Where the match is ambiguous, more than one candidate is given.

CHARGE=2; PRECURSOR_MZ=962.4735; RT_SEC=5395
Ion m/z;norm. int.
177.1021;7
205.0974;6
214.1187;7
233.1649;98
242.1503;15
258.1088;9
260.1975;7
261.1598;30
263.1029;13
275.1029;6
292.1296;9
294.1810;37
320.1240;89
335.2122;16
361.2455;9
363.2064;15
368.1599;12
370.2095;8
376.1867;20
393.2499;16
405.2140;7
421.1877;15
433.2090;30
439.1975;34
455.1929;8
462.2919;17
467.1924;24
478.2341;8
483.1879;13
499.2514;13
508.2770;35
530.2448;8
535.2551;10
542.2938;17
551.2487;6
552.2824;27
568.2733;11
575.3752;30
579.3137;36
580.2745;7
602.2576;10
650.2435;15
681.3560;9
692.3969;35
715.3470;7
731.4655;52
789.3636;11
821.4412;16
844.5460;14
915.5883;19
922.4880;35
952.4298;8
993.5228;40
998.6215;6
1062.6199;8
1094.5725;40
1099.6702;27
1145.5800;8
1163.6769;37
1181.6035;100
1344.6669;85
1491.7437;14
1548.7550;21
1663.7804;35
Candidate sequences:
#1 IFN[Deamidated]GFYSTATELADVFK (confidence 99%)
Modified residues: deamidation on N3 | Mass error: +1.2 ppm | Cleavages seen: 14 of 16 | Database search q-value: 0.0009 | Precursor neutral mass: 1922.932 Da | Stretches of unproven order: I1-F2, F16-K17
Annotation: y2 294.1810 | y3 393.2499 | y4 508.2770 | y5 579.3137 | y6 692.3969 | y7 821.4412 | y8 922.4880 | y9 993.5228 | y10 1094.5725 | y11 1181.6035 | y12 1344.6669 | y13 1491.7437 | y14 1548.7550 | y15 1663.7804 | b2 261.1598 | b3 376.1867 | b4 433.2090 | b5 580.2745 | a2 233.1649 | a4 405.2140 | a5 552.2824 | internal GF-CO 177.1021 | internal GF 205.0974 | internal FN[Deamidated] 263.1029 | internal FN[Deamidated]G 320.1240 | internal GFY 368.1599 | internal GFYS 455.1929 | internal FN[Deamidated]GF 467.1924 | internal N[Deamidated]GFY 483.1879

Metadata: The specimen is from Entamoeba histolytica HM-1:IMSS. Experimental condition: strain: HM-1:IMSS; material: trophozoites; genotype: HA-EhRacM overexpression; treatment: DSP crosslinking; medium: BIS medium; extract: anti-HA co-immunoprecipitation eluate. Proteolytic enzyme: trypsin. MS/MS acquired on Orbitrap Fusion Lumos.